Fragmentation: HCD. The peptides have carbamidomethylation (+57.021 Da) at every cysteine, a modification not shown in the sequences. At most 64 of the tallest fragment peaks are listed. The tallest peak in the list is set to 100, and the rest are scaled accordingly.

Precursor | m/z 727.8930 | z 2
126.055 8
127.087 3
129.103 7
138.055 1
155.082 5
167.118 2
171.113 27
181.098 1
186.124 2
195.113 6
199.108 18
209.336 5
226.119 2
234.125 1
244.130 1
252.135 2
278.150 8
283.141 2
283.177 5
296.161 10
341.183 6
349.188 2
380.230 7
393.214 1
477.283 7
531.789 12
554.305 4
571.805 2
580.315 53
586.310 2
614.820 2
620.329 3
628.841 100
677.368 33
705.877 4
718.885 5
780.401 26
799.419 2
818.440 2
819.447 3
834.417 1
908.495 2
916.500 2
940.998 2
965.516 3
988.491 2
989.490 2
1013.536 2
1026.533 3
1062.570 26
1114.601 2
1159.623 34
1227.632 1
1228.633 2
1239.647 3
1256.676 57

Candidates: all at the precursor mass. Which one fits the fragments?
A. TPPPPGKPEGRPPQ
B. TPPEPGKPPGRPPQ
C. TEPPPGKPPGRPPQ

Result: A, TPPPPGKPEGRPPQ. Matched ions (b and y): 17 for A, 11 for B and 5 for C.

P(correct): 99%
Assigned peaks: 127.09 int PG-CO | 155.08 int PG | 167.12 int PP-CO | 171.11 a2 | 181.10 b2-H2O | 186.12 int GK | 195.11 int PP | 199.11 b2 | 226.12 y2-H2O | 244.13 y2 | 252.14 int PPG | 278.15 b3-H2O | 283.18 int PGK | 296.16 b3 | 341.18 y3 | 349.19 int PPPG | 380.23 int PPGK | 393.21 b4 | 477.28 int PPPGK | 531.79 y10^2 | 554.31 y5 | 571.81 y11-NH3^2 | 580.32 y11^2 | 620.33 y12-NH3^2 | 628.84 y12^2 | 677.37 y13^2 | 718.89 p-H2O^2 | 780.40 y7 | 908.50 y8 | 965.52 y9 | 1062.57 y10 | 1114.60 b11 | 1159.62 y11 | 1239.65 y12-NH3 | 1256.68 y12